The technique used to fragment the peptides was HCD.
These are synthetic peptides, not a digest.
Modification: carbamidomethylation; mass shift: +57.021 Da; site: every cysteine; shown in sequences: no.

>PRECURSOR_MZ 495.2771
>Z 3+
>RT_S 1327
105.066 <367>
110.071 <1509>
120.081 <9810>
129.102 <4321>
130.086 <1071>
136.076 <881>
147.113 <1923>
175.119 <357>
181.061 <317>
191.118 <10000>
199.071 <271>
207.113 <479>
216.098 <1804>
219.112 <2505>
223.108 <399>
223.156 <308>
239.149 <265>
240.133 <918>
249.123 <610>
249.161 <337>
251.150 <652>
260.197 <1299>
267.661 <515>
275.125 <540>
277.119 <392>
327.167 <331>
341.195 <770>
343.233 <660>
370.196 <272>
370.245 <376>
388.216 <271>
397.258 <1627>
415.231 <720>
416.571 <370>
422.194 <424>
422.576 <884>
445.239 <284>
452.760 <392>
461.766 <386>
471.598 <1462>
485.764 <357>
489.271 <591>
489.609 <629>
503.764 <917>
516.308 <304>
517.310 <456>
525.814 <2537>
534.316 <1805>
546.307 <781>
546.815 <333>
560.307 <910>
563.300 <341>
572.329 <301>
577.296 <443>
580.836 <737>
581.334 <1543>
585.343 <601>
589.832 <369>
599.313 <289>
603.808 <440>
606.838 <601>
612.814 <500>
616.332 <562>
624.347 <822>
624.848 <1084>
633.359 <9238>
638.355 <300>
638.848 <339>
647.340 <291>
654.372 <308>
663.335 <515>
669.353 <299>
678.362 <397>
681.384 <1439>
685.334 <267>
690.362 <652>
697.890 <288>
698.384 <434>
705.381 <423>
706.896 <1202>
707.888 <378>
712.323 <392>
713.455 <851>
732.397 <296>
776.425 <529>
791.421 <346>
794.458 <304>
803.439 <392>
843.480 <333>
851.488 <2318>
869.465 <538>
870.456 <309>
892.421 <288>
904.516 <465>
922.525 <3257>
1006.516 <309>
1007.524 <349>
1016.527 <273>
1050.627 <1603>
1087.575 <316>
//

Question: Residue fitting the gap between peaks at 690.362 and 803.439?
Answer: Gap 113.077: leucine or isoleucine (L/I), residue mass 113.084.

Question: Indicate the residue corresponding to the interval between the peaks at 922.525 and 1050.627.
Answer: The gap amounts to 128.102; the matching residue is lysine (K) at residue mass 128.095.

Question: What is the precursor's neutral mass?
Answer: A neutral mass of 1482.809 Da follows from (m/z − 1.00728) × 3.

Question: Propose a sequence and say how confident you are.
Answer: AFSQKAGLFHHIK, 0.99

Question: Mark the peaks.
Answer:
147.113,y1
260.197,y2
397.258,y3
534.316,y4
267.661,y4²⁺
681.384,y5
341.195,y5²⁺
794.458,y6
851.488,y7
922.525,y8
461.766,y8²⁺
1050.627,y9
525.814,y9²⁺
633.359,y11²⁺
422.576,y11³⁺
706.896,y12²⁺
471.598,y12³⁺
219.112,b2
690.362,b7
803.439,b8
1087.575,b10
612.814,b11²⁺
669.353,b12²⁺
129.102,y1-H2O
130.086,y1-NH3
581.334,y10-NH3²⁺
624.347,y11-H2O²⁺
624.848,y11-NH3²⁺
697.890,y12-H2O²⁺
698.384,y12-NH3²⁺
603.808,b11-H2O²⁺
191.118,a2
489.271,p-H2O³⁺
489.609,p-NH3³⁺
216.098,internal SQ
223.156,internal HI-CO
251.150,internal HI
275.125,internal HH
370.245,internal KAGL
415.231,internal SQKA
422.194,internal FHH
110.071,imm(H)
120.081,imm(F)